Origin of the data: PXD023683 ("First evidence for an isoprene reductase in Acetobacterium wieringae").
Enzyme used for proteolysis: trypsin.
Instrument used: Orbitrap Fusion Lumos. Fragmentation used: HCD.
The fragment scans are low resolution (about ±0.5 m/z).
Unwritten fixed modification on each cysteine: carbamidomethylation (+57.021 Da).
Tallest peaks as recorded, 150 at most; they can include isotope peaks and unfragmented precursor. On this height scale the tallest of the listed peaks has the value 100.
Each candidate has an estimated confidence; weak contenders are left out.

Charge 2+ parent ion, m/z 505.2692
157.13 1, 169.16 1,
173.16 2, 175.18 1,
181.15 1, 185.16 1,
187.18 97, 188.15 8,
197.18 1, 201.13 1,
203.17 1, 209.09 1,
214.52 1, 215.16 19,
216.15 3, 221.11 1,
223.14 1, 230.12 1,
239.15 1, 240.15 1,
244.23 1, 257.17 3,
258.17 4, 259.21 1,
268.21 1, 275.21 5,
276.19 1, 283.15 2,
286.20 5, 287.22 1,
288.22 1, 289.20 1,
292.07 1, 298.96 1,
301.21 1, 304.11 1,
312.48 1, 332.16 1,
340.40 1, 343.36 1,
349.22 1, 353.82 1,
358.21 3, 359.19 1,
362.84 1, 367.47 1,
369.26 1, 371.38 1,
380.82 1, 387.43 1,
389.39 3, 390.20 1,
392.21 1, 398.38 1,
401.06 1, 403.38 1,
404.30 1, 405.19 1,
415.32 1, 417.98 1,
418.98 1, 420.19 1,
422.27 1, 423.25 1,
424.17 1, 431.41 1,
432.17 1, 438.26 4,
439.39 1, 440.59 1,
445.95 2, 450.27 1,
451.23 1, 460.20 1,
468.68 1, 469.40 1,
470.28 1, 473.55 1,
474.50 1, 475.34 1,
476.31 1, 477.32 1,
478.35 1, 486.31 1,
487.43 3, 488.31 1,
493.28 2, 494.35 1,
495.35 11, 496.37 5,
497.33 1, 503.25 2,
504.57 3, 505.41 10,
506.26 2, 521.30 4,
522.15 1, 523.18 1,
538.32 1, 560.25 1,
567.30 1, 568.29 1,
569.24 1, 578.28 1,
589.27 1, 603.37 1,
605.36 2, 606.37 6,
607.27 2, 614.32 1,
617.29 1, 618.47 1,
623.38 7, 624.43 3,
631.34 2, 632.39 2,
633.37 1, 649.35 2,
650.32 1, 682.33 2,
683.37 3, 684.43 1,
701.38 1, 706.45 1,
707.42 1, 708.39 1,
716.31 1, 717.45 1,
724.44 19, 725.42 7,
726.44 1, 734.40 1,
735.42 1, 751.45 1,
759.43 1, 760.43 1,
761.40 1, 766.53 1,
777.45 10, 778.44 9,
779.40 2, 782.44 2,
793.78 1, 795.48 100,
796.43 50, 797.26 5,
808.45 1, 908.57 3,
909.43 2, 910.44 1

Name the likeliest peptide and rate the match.
TIATQGYQK [99%]

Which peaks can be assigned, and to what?
275.21 y(2), 438.26 y(3), 495.35 y(4), 623.38 y(5), 724.44 y(6), 795.48 y(7), 908.57 y(8), 215.16 b(2), 286.20 b(3), 257.17 y(2)-18, 605.36 y(5)-18, 606.37 y(5)-17, 777.45 y(7)-18, 187.18 a(2), 487.43 a(5), 439.39 y(3)+i, 607.27 y(5)-17+i, 624.43 y(5)+i, 725.42 y(6)+i, 796.43 y(7)+i

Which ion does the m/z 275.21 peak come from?
m/z 275.21: y(2), the last 2 residues (QK), charge 1+.

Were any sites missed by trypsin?
No, none.